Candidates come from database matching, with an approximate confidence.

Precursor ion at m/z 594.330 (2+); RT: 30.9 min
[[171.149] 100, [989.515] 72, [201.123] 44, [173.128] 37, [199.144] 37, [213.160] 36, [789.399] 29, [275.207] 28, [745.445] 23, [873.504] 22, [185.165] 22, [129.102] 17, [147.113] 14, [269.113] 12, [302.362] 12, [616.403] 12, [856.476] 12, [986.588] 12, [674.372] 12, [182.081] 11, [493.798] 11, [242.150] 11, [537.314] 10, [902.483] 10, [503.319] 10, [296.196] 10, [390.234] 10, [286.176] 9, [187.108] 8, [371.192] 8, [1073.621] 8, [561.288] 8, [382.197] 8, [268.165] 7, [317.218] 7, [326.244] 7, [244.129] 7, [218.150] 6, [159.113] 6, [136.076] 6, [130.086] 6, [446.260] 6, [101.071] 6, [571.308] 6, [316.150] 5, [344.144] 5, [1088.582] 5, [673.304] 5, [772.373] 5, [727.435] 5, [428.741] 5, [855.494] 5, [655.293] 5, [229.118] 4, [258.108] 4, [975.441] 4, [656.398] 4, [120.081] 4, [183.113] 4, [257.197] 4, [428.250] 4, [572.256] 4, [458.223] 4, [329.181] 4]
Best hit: VVSLDLDEVAK, probability 99%
PTMs: none
Elemental formula: C52H90N12O19
Calculated mass: 1186.6445 Da
Share of listed intensity explained: 51%
Cleavages seen: 10 of 10
Observed mass: 1186.645 Da
Order not shown by the fragments: none
Annotated peaks:
* 129.102 = y1-18
* 130.086 = y1-17
* 147.113 = y1
* 159.113 = int(VS-28)
* 171.149 = a2
* 187.108 = int(VS)
* 199.144 = b2
* 201.123 = y2-17
* 218.150 = y2
* 229.118 = int(LD)
* 268.165 = b3-18
* 286.176 = b3
* 316.150 = int(SLD)
* 317.218 = y3
* 344.144 = int(DLD)
* 428.250 = y4-18
* 446.260 = y4
* 561.288 = y5
* 674.372 = y6
* 772.373 = y7-17
* 789.399 = y7
* 902.483 = y8
* 989.515 = y9
* 1088.582 = y10

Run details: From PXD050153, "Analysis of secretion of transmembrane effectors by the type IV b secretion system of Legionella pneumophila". The sample originates from Legionella pneumophila. The enzyme used for digestion was trypsin. The fragmentation method was HCD, and the measurements were made on Q Exactive.